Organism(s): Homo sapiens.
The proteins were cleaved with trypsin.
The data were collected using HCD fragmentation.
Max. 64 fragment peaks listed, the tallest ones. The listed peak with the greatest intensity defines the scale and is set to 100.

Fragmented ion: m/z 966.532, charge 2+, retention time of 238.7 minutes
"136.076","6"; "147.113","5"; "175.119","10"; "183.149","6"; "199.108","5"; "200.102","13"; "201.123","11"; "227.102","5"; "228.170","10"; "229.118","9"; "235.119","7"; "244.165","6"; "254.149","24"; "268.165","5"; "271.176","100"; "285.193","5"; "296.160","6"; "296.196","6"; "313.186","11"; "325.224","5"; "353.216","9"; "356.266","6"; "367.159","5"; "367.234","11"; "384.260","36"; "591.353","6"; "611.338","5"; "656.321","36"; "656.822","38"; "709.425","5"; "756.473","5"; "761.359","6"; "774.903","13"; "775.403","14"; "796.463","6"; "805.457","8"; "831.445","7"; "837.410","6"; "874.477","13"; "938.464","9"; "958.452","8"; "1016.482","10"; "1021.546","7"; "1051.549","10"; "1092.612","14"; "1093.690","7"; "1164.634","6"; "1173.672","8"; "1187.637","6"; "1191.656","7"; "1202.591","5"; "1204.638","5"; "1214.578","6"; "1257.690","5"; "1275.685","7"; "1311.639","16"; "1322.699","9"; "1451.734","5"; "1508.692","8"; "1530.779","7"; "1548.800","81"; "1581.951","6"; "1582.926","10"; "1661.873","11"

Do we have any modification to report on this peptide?
Yes. Modification entry: carbamylation on the N-terminus.

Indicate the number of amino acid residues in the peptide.
17 residues long.

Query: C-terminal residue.
Lysine (K).

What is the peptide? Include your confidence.
[Carbamyl]-VKIPEGTILTMDMLTVK, near certain

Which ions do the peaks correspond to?
y1 = 147.113, y5 = 591.353, y8 = 938.464, y9 = 1051.549, y10 = 1164.634, y12 = 1322.699, y13 = 1451.734, y14 = 1548.800, y14^2+ = 774.903, y15 = 1661.873, y15^2+ = 831.445, b2 = 271.176, b3 = 384.260, y2-H2O = 228.170, y14-H2O = 1530.779, b2-NH3 = 254.149, b3-NH3 = 367.234, a3 = 356.266, int PE-CO = 199.108, int TV = 201.123, int PE = 227.102, int PEGTIL = 611.338, y14^2+ 13C = 775.403

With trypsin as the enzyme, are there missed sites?
Missed sites: 1, after K2.

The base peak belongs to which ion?
The ion b2 gives the peak at m/z 271.176; it corresponds to the first 2 residues (VK), charge 1+.